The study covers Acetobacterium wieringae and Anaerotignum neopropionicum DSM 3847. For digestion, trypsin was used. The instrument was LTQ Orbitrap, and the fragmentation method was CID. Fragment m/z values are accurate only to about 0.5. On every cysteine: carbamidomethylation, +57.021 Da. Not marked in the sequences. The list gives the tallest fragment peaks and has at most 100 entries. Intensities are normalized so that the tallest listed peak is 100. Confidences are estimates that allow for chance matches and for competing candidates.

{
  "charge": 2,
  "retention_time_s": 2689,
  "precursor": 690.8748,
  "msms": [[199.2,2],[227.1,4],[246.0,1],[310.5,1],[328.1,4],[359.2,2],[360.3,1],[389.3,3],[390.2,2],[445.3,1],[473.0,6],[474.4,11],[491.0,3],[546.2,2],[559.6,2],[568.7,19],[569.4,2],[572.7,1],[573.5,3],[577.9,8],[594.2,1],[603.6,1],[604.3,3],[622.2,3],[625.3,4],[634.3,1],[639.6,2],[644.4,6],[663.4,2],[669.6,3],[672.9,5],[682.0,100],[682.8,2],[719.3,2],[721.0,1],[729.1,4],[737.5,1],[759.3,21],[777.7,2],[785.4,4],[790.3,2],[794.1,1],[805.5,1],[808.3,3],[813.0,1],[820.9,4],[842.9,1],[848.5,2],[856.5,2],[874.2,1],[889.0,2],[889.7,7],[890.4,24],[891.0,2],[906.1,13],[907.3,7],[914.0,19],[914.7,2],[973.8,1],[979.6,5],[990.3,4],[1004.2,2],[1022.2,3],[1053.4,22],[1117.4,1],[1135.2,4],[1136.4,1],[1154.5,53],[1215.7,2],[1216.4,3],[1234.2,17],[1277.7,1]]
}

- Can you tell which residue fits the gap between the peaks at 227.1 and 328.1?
  A residue mass of 101.0, that of threonine (T), matches the observed gap of 101.0.

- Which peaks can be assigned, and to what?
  {"y(4)": 474.4, "y(5)": 573.5, "y(6)": 644.4, "y(7)": 759.3, "y(8)": 890.4, "y(9)": 1053.4, "y(10)": 1154.5, "y(10)(2+)": 577.9, "b(2)": 227.1, "b(3)": 328.1, "b(4)": 491.0, "b(5)": 622.2, "b(7)": 808.3, "y(10)-H2O(2+)": 568.7, "b(5)-H2O": 604.3, "b(7)-H2O": 790.3, "b(11)-H2O": 1216.4, "prec-H2O(2+)": 682.0}

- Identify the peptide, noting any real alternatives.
  1. LLTYMDAVDLVK 99%

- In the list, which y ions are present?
  y4, y5, y6, y7, y8, y9 and y10.

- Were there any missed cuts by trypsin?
  None.

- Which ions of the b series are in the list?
  b2, b3, b4, b5 and b7.